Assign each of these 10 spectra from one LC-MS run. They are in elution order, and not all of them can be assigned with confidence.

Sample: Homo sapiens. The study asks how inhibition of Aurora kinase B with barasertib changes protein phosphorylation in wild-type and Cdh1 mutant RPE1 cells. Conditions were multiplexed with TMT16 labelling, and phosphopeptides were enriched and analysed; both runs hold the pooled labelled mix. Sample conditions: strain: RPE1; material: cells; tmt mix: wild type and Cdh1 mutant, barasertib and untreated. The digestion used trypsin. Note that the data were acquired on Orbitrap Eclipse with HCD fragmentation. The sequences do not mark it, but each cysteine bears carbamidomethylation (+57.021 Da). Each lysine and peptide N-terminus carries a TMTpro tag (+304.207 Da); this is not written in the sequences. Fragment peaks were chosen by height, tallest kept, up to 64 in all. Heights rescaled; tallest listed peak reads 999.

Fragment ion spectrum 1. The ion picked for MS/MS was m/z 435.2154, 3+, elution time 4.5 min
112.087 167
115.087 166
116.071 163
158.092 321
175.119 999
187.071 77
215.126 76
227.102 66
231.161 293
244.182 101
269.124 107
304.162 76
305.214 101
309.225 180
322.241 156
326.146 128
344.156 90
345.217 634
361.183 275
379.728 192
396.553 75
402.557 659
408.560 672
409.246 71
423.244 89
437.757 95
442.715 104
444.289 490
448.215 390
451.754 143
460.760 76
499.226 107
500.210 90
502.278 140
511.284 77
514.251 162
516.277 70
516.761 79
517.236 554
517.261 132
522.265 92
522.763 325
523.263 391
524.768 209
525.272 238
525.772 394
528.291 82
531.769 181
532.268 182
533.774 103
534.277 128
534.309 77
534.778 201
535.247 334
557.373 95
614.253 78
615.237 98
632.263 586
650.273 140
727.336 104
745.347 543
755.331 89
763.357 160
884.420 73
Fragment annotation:
- 175.119: y1 +R
- 304.162: y2 +E
- 361.183: y3 +G
- 448.215: y4 +S
- 231.161: b1++ +R
- 345.217: b3++ +LD
- 158.092: y1-NH3
- 344.156: y3-NH3
- 517.236: y5-H3PO4
- 632.263: y6-H3PO4
- 745.347: y7-H3PO4
- 557.373: b2-NH3
- 379.728: b4-H3PO4++
- 423.244: b5-H3PO4++
- 451.754: b6-H3PO4++
- 516.277: b7-H3PO4++
- 402.557: precursor-H3PO4+++
- 187.071: internal GE
- 112.087: imm R-NH3
- 305.214: intact tag
Peptide matches:
* RLDS[+79.9663]SGER: 99%
Modifications: phosphorylation on S4
Chemical formula: C43[13C]7H88N15[15N]2O21P
Matched intensity: 47%
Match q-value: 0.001
Taxon: Homo sapiens

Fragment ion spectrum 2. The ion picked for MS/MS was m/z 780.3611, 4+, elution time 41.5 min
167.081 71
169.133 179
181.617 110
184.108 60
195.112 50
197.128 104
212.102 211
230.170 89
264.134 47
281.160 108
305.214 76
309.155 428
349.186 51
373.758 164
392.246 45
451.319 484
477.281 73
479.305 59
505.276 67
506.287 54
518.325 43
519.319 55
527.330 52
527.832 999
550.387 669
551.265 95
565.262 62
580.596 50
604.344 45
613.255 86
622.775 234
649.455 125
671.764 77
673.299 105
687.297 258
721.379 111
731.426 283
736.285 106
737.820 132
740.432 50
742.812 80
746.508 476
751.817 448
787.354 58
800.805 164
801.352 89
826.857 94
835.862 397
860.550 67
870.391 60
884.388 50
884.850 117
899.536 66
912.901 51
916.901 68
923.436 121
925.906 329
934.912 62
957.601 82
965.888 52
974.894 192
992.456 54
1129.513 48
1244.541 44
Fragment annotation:
- 451.319: y1 +K
- 550.387: y2 +V
- 649.455: y3 +V
- 746.508: y4 +P
- 373.758: y4++
- 860.550: y5 +N
- 957.601: y6 +P
- 479.305: y6++
- 527.832: y7++ +P
- 392.246: b1 +S
- 506.287: b2 +N
- 721.379: b4 +SQ
- 923.436: b6 +SD
- 671.764: b9++ +S[+79.9663]HD
- 736.285: b10++ +E
- 800.805: b11++ +E
- 519.319: y7-NH3++
- 992.456: b7-H3PO4
- 1129.513: b8-H3PO4
- 565.262: b8-H3PO4++
- 1244.541: b9-H3PO4
- 622.775: b9-H3PO4++
- 687.297: b10-H3PO4++
- 751.817: b11-H3PO4++
- 801.352: b12-H3PO4++
- 884.850: b13-H3PO4++
- 169.133: internal PV-CO
- 184.108: internal PN-CO
- 195.112: internal PP
- 197.128: internal PV
- 212.102: internal PN
- 309.155: internal PPN
- 505.276: internal PPNPV
- 604.344: internal PPNPVV
- 305.214: intact tag
Peptide matches:
* SNSQSDS[+79.9663]HDEEVS[+79.9663]PTPPNPVVK: 90%
* SNSQSDS[+79.9663]HDEEVSPT[+79.9663]PPNPVVK: 5%
Modifications: phosphorylation on S7 and phosphorylation on S13
Chemical formula: C113[13C]14H204N30[15N]4O52P2
Matched intensity: 68%
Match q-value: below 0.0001
Taxon: Homo sapiens

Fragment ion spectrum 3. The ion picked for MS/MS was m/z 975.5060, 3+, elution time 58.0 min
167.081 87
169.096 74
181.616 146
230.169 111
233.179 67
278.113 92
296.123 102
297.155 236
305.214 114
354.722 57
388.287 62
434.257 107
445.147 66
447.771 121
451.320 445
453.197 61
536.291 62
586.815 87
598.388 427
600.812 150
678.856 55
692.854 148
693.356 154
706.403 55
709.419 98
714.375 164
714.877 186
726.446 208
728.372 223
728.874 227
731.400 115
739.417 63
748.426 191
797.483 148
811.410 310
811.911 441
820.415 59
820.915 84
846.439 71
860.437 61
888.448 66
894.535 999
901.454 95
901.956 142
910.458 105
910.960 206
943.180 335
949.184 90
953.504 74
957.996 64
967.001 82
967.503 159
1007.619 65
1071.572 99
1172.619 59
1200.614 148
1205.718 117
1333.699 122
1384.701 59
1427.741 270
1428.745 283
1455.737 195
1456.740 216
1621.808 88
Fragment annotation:
- 451.320: y1 +K
- 598.388: y2 +F
- 726.446: y3 +Q
- 797.483: y4 +A
- 894.535: y5 +P
- 447.771: y5++
- 1007.619: y6 +L
- 1205.718: y8 +PT
- 434.257: b1 +E
- 748.426: b4 +ASR
- 1071.572: b7 +PPE
- 536.291: b7++
- 1200.614: b8 +E
- 600.812: b8++
- 1384.701: b10 +PS
- 692.854: b10++
- 1455.737: b11 +A
- 728.372: b11++
- 709.419: y3-NH3
- 731.400: b4-NH3
- 1621.808: b13-H3PO4
- 811.410: b13-H3PO4++
- 910.458: b15-H3PO4++
- 967.001: b16-H3PO4++
- 1172.619: a8
- 1427.741: a11
- 169.096: internal AP
- 297.155: internal PAQ
- 453.197: internal PPEE
- 305.214: intact tag
- 693.356: b10++ iso1
- 728.874: b11++ iso1
- 811.911: b13-H3PO4++ iso1
- 910.960: b15-H3PO4++ iso1
- 967.503: b16-H3PO4++ iso1
- 1428.745: a11 iso1
- 1456.740: b11 iso1
Peptide matches:
* EASRPPEEPSAPS[+79.9663]PTLPAQFK: 98%
Modifications: phosphorylation on S13
Chemical formula: C115[13C]14H205N28[15N]4O42P
Matched intensity: 73%
Taxon: Homo sapiens

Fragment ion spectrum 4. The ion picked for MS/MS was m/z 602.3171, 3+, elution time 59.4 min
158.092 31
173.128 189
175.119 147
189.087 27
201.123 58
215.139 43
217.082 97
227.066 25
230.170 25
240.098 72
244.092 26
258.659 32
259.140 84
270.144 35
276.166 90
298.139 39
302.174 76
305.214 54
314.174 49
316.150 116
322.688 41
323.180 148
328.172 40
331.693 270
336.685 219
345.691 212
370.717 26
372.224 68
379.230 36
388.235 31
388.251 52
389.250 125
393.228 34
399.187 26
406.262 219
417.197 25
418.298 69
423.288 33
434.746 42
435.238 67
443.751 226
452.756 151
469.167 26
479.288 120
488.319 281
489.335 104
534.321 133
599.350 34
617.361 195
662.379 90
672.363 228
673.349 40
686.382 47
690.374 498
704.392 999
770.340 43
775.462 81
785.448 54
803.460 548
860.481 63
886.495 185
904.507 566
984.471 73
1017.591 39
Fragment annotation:
- 175.119: y1 +R
- 276.166: y2 +T
- 389.250: y3 +L
- 488.319: y4 +V
- 617.361: y5 +E
- 704.392: y6 +S
- 803.460: y7 +V
- 904.507: y8 +T
- 452.756: y8++
- 1017.591: y9 +L
- 406.262: b1 +T
- 534.321: b2 +Q
- 158.092: y1-NH3
- 259.140: y2-NH3
- 372.224: y3-NH3
- 599.350: y5-H2O
- 686.382: y6-H2O
- 785.448: y7-H2O
- 393.228: y7-H2O++
- 886.495: y8-H2O
- 443.751: y8-H2O++
- 690.374: b4-H3PO4
- 770.340: b4-H2O
- 984.471: b6-H2O
- 173.128: internal SL-CO
- 189.087: internal SE-CO
- 201.123: internal SL
- 215.139: internal LT
- 217.082: internal SE
- 298.139: internal VSE-H2O
- 316.150: internal VSE
- 417.197: internal TVSE
- 469.167: internal S[+79.9663]SLT
- 305.214: intact tag
Peptide matches:
* TQS[+79.9663]SLTVSEVLTR: 95%
Modifications: phosphorylation on S3
Chemical formula: C67[13C]7H131N18[15N]2O29P
Matched intensity: 70%
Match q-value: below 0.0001
Taxon: Homo sapiens

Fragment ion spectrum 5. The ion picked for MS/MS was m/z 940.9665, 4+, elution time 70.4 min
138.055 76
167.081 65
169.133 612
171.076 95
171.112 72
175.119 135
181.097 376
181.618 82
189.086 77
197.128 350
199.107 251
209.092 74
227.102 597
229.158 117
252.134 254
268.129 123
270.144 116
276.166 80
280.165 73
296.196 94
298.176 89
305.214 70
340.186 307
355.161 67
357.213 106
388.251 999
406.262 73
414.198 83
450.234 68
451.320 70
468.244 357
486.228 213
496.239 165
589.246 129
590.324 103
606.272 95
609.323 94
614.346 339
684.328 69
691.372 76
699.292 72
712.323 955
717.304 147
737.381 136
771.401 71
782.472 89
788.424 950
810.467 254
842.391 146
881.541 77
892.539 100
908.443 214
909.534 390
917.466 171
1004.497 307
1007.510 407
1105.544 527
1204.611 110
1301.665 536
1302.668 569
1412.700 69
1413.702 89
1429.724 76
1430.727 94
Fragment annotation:
- 175.119: y1 +R
- 276.166: y2 +T
- 590.324: y5 +SQV
- 691.372: y6 +T
- 788.424: y7 +P
- 917.466: y8 +E
- 1004.497: y9 +S
- 1105.544: y10 +T
- 1204.611: y11 +V
- 1301.665: y12 +P
- 1429.724: y13 +Q
- 486.228: b1 +T[+79.9663]
- 712.323: b3 +PE
- 908.443: b5 +PV
- 1007.510: b6 +V
- 771.401: y7-NH3
- 450.234: y8-H2O++
- 1412.700: y13-NH3
- 614.346: b3-H3PO4
- 810.467: b5-H3PO4
- 909.534: b6-H3PO4
- 684.328: a3
- 169.133: internal PV-CO
- 171.076: internal ST-H2O
- 171.112: internal PT-CO
- 181.097: internal PT-H2O
- 189.086: internal ST
- 197.128: internal PV
- 199.107: internal PT
- 209.092: internal PE-H2O
- 227.102: internal PE
- 252.134: internal PTA-H2O
- 270.144: internal PTA
- 280.165: internal VPT-H2O
- 296.196: internal PVV
- 298.176: internal VPT
- 340.186: internal PEL
- 414.198: internal QPST
- 468.244: internal PELQ
- 496.239: internal PTAPE
- 589.246: internal PSTSTD
- 609.323: internal PTAPEL
- 305.214: intact tag
- 1302.668: y12 iso1
- 1413.702: y13-NH3 iso1
- 1430.727: y13 iso1
Peptide matches:
* T[+79.9663]PEPVVPTAPELQPSTSTDQPVTSEPTSQVTR: 90%
Modifications: phosphorylation on T1
Chemical formula: C152[13C]7H260N39[15N]2O61P
Matched intensity: 81%
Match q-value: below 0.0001
Taxon: Homo sapiens

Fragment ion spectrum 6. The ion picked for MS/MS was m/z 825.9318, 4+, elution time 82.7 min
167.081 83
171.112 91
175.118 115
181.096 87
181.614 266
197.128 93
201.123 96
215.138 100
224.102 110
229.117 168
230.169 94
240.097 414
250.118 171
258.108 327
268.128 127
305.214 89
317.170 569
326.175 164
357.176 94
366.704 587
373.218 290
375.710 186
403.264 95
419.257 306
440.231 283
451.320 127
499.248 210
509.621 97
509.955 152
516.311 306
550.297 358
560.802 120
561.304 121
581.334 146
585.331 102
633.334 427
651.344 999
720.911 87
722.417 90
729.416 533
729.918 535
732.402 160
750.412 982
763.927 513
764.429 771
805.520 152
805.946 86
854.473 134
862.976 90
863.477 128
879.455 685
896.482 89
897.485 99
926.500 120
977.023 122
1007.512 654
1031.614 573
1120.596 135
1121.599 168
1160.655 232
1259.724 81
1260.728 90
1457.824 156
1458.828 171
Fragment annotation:
- 175.118: y1 +R
- 373.218: y3 +PT
- 805.520: y4 +K
- 403.264: y4++
- 1031.614: y6 +PE
- 516.311: y6++
- 1160.655: y7 +E
- 1259.724: y8 +V
- 1457.824: y10 +PT
- 729.416: y10++
- 419.257: b1 +N
- 550.297: b2 +M
- 651.344: b3 +T
- 750.412: b4 +V
- 879.455: b5 +E
- 1007.512: b6 +Q
- 1120.596: b7 +L
- 763.927: y11-H3PO4++
- 862.976: y13-H3PO4++
- 633.334: b3-H2O
- 732.402: b4-H2O
- 722.417: a4
- 197.128: internal LT-H2O
- 201.123: internal TV
- 215.138: internal LT
- 229.117: internal VE
- 240.097: internal EQ-H2O
- 258.108: internal EQ
- 357.176: internal VEQ
- 305.214: intact tag
- 729.918: y10++ iso1
- 764.429: y11-H3PO4++ iso1
- 863.477: y13-H3PO4++ iso1
- 1121.599: b7 iso1
- 1260.728: y8 iso1
- 1458.828: y10 iso1
Peptide matches:
* NMTVEQLLTGSPTS[+79.9663]PTVEPEKPTR: 95%
Modifications: phosphorylation on S14
Chemical formula: C127[13C]14H237N32[15N]4O49PS
Matched intensity: 71%
Taxon: Homo sapiens

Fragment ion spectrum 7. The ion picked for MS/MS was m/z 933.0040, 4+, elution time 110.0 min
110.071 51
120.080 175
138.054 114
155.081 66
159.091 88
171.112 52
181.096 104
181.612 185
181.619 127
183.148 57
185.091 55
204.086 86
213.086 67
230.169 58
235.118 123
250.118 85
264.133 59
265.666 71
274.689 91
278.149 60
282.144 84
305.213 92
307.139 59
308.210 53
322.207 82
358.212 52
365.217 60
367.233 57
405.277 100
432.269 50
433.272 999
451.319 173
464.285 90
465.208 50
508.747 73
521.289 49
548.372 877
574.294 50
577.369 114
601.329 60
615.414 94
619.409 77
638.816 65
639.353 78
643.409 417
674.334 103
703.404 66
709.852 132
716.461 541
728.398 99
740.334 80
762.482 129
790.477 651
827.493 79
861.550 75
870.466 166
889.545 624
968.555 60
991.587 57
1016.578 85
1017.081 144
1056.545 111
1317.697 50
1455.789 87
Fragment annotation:
- 451.319: y1 +K
- 548.372: y2 +P
- 274.689: y2++
- 619.409: y3 +A
- 716.461: y4 +P
- 991.587: y6 +FQ
- 1455.789: y10
- 728.398: y10++
- 1016.578: y16++
- 433.272: b1 +Q
- 643.409: b3 +PL
- 790.477: b4 +F
- 889.545: b5 +V
- 827.493: y5-NH3
- 405.277: a1
- 615.414: a3
- 762.482: a4
- 861.550: a5
- 155.081: internal GP
- 171.112: internal GL
- 185.091: internal PS
- 235.118: internal PH
- 358.212: internal PLF
- 365.217: internal PPGL
- 367.233: internal PGLV
- 464.285: internal PPGLV
- 465.208: internal PHTE
- 577.369: internal PPGLVL
- 740.334: internal PHTEFQ
- 110.071: imm H
- 120.080: imm F
- 305.213: intact tag
- 1017.081: y16++ iso1
Peptide matches:
* QPLFVPTTSGPST[+79.9663]PPGLVLPHTEFQPAPK: 30%
* QPLFVPTTS[+79.9663]GPSTPPGLVLPHTEFQPAPK: 20%
* QPLFVPTT[+79.9663]SGPSTPPGLVLPHTEFQPAPK: 15%
* QPLFVPT[+79.9663]TSGPSTPPGLVLPHTEFQPAPK: 15%

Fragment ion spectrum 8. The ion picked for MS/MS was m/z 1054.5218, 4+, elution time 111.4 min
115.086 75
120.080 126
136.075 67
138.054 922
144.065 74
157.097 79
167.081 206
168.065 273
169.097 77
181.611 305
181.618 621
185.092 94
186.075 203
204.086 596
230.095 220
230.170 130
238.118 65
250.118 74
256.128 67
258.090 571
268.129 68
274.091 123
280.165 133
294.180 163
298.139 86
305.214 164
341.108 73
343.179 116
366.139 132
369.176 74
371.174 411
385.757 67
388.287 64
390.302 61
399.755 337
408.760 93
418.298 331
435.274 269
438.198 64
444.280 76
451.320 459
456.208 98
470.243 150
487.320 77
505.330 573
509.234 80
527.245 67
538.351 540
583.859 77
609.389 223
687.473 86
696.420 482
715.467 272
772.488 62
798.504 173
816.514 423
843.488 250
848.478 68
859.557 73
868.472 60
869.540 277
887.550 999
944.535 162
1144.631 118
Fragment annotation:
- 451.320: y1 +K
- 538.351: y2 +S
- 609.389: y3 +A
- 696.420: y4 +S
- 843.488: y5 +F
- 944.535: y6 +T
- 418.298: b1 +L
- 505.330: b2 +S
- 715.467: b4 +PL
- 816.514: b5 +T
- 887.550: b6 +A
- 1144.631: b8 +PC
- 487.320: b2-H2O
- 798.504: b5-H2O
- 869.540: b6-H2O
- 390.302: a1
- 687.473: a4
- 859.557: a6
- 157.097: internal SP-CO
- 167.081: internal SP-H2O
- 169.097: internal AP
- 185.092: internal SP
- 230.095: internal PC-CO
- 238.118: internal ASP-H2O
- 256.128: internal ASP
- 258.090: internal PC
- 298.139: internal PAE
- 371.174: internal PCI
- 456.208: internal PAEGT
- 470.243: internal PCIV
- 120.080: imm F
- 305.214: intact tag
Peptide matches:
* LSPLTAPCIVVS[+79.9663]PSTTASPAEGTSSDSCLTFSASK: 40%
* LSPLTAPCIVVSPSTTAS[+79.9663]PAEGTSSDSCLTFSASK: 20%
* LSPLTAPCIVVSPS[+79.9663]TTASPAEGTSSDSCLTFSASK: 5%

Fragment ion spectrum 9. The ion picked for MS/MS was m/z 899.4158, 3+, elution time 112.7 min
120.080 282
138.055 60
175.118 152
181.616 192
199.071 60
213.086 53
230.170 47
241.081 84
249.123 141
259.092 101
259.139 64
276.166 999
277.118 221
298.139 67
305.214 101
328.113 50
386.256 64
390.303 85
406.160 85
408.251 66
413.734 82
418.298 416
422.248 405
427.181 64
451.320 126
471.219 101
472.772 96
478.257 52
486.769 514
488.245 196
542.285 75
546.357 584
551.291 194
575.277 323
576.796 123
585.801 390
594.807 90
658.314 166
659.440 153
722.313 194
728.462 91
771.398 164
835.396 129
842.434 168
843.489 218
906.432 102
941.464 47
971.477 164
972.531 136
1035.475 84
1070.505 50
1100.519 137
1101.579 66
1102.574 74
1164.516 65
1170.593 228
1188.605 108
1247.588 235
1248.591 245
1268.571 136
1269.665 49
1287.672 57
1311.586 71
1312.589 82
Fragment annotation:
- 175.118: y1 +R
- 276.166: y2 +T
- 488.245: y4 +PD
- 575.277: y5 +S
- 722.313: y6 +M[+15.9949]
- 835.396: y7 +L
- 906.432: y8 +A
- 1035.475: y9 +E
- 1164.516: y10 +E
- 1311.586: y11 +F
- 418.298: b1 +L
- 546.357: b2 +Q
- 659.440: b3 +L
- 941.464: b5 +S[+79.9663]D
- 1070.505: b6 +E
- 259.139: y2-NH3
- 471.219: y4-NH3
- 658.314: y6-CH4SO
- 771.398: y7-CH4SO
- 842.434: y8-CH4SO
- 971.477: y9-CH4SO
- 1100.519: y10-CH4SO
- 1247.588: y11-CH4SO
- 728.462: b4-H3PO4
- 843.489: b5-H3PO4
- 972.531: b6-H3PO4
- 1101.579: b7-H3PO4
- 1188.605: b8-H3PO4
- 1268.571: b8-H2O
- 1287.672: b9-H3PO4
- 390.303: a1
- 213.086: internal PD
- 241.081: internal EE-H2O
- 249.123: internal FE-CO
- 259.092: internal EE
- 277.118: internal FE
- 406.160: internal FEE
- 120.080: imm F
- 305.214: intact tag
- 1102.574: b7-H3PO4 iso1
- 1248.591: y11-CH4SO iso1
- 1312.589: y11 iso1
Peptide matches:
* LQLS[+79.9663]DEESVFEEALM[+15.9949]SPDTR: 99%
Modifications: phosphorylation on S4 and oxidation on M15
Chemical formula: C105[13C]7H180N25[15N]2O45PS
Matched intensity: 70%
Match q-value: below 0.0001
Taxon: Homo sapiens

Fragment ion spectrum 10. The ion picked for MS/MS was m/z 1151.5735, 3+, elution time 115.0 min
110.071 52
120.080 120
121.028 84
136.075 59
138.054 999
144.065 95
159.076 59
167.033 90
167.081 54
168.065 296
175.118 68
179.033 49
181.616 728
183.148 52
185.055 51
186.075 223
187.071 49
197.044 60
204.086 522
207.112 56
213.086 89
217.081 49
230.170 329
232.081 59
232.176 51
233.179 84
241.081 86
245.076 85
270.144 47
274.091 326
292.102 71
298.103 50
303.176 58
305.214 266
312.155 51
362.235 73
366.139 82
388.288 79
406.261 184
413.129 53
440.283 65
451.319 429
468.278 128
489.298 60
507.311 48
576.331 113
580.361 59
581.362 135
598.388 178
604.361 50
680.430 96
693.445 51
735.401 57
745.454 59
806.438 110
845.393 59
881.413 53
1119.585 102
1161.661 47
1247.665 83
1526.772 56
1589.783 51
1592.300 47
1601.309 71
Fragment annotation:
- 451.319: y1 +K
- 598.388: y2 +F
- 745.454: y3 +F
- 406.261: b1 +T
- 507.311: b2 +T
- 881.413: b6
- 581.362: y2-NH3
- 489.298: b2-H2O
- 576.331: b3-H2O
- 120.080: imm F
- 305.214: intact tag
Peptide matches:
* TTSGDDACNLTS[+79.9663]FRPATLTVTNFFK: 25%
* TTSGDDACNLT[+79.9663]SFRPATLTVTNFFK: 15%
* TTSGDDACNLTSFRPATLT[+79.9663]VTNFFK: 15%
* TTS[+79.9663]GDDACNLTSFRPATLTVTNFFK: 10%